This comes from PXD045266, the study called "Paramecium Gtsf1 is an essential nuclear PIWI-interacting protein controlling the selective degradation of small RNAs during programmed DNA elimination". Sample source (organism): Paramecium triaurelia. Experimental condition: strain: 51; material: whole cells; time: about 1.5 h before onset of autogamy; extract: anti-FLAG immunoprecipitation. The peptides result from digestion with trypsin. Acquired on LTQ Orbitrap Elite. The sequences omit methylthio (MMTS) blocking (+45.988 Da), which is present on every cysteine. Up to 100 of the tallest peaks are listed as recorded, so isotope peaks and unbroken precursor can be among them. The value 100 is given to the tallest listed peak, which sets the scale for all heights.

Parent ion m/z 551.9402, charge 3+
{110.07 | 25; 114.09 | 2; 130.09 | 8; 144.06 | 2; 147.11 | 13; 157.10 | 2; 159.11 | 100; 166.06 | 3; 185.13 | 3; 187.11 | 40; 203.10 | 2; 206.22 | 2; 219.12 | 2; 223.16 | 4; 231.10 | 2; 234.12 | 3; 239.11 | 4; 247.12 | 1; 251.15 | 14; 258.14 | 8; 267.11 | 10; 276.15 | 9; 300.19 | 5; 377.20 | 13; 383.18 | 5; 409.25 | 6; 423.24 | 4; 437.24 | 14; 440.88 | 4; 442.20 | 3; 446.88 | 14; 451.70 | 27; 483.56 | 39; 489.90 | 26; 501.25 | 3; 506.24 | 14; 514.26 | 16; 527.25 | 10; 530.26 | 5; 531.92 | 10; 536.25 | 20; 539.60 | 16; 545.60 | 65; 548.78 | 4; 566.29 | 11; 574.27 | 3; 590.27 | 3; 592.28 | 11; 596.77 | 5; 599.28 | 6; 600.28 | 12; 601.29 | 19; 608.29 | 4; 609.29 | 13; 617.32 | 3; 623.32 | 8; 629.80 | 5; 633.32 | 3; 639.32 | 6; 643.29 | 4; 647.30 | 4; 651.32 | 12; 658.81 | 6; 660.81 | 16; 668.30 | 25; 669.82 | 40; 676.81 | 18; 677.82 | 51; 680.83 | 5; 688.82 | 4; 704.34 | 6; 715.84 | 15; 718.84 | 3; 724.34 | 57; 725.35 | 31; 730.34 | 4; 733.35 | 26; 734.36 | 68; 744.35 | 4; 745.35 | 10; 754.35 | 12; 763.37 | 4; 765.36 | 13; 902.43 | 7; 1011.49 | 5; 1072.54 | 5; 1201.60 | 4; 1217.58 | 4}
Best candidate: no peptide assigned